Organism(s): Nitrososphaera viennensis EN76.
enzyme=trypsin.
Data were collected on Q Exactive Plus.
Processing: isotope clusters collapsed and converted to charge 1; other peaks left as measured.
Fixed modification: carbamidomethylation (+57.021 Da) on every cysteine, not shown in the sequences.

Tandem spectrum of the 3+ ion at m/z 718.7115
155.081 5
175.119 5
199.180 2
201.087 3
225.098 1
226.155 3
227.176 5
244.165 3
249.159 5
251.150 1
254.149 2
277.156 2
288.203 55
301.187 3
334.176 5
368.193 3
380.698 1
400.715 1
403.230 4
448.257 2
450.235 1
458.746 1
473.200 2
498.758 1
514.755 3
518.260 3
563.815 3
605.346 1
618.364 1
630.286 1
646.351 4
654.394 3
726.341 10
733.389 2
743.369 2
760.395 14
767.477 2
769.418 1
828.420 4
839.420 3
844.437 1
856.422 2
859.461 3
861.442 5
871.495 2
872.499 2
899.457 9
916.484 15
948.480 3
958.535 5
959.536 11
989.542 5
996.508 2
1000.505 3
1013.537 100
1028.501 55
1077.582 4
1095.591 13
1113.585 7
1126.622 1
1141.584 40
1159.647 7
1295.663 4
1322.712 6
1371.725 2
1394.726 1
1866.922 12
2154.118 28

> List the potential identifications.
GSDDVRVVAELPGVNKDDLR (99%)

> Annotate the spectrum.
int PG 155.081 | y1+ 175.119 | int AE 201.087 | int PGV 254.149 | y2+ 288.203 | int PGVN 368.193 | y6++ 380.698 | y3+ 403.230 | b9++ 450.235 | y8++ 458.746 | int NKDD 473.200 | y9-NH3++ 498.758 | b10++ 514.755 | y4+ 518.260 | y10++ 563.815 | b6+ 630.286 | y5+ 646.351 | y6-NH3+ 743.369 | y6+ 760.395 | b8+ 828.420 | y7+ 859.461 | b9+ 899.457 | y8+ 916.484 | y9-NH3+ 996.508 | a10+ 1000.505 | y9+ 1013.537 | b10+ 1028.501 | a11+ 1113.585 | y10+ 1126.622 | b11+ 1141.584 | b13+ 1295.663 | b14+ 1394.726 | b18+ 1866.922 | prec+ 2154.118

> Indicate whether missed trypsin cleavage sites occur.
The chain stayed uncut after R6 and K16, which makes 2.